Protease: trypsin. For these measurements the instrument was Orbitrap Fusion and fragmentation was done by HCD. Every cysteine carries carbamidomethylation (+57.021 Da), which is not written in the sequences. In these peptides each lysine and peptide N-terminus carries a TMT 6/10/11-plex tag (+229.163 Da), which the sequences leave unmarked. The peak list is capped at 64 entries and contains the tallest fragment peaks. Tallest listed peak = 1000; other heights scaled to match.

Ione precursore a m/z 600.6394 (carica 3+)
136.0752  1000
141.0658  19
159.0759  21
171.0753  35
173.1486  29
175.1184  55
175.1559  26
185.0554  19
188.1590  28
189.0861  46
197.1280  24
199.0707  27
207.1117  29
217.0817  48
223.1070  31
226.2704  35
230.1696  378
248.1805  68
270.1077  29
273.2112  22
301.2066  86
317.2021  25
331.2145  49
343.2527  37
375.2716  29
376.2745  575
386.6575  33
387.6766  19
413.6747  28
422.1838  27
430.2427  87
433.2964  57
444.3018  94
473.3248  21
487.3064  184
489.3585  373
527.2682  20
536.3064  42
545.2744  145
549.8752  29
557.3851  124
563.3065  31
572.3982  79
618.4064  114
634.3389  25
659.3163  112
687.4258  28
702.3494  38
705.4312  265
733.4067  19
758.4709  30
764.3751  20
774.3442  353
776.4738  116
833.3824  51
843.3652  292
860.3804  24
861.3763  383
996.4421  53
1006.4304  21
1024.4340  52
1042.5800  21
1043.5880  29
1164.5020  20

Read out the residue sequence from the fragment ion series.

The uncharged mass of the precursor at m/z 600.6394 (3+) is 1798.896 Da.

We read the y series from the C-terminus, starting from water plus a proton (19.018):
y1 376.2745: +357.2567 = K(+229.16)
y2 489.3585: +113.0840 = L/I
y3 618.4064: +129.0479 = E
y4 705.4312: +87.0248 = S
y5 776.4738: +71.0426 = A
Step from the final y ion to the whole peptide (MH+): 1023.43 = residues not identified by this step

b-ion series, N-terminus onward, starting at 1.007 (a proton):
b1 301.2066: +300.1993 = A with the terminal +229.16
b3 545.2744: +244.0678 = perhaps D + E (order unknown)
b4 659.3163: +114.0419 = N
b5 774.3442: +115.0279 = D
b6 861.3763: +87.0321 = S
b7 1024.4340: +163.0577 = Y

The steps fix A[244.0678 Da]NDSYASELK, where a mass stands for residues that they leave open. L = Leu or Ile.

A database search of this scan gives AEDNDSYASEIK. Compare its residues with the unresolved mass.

244.0678 = ED (calculated 244.070)
Total: 1798.899 Da calculated, 1798.896 Da from the precursor.

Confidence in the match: high
Peaks accounted for:
Imm-Y	136.0752
y1	376.2745
b6	861.3763
cleaved tag	230.1696
y2	489.3585
b5	774.3442
b6-18	843.3652
y4	705.4312
b3	545.2744
y5	776.4738
y3	618.4064
b4	659.3163
b1	301.2066
a7	996.4421
b7	1024.4340
a6	833.3824
internal SE	217.0817
internal SE-28	189.0861
y4-18	687.4258
internal SE-18	199.0707
a1	273.2112
b7-18	1006.4304
internal AS	159.0759
b9-18	1164.5020
b3-18	527.2682
internal AS-18	141.0658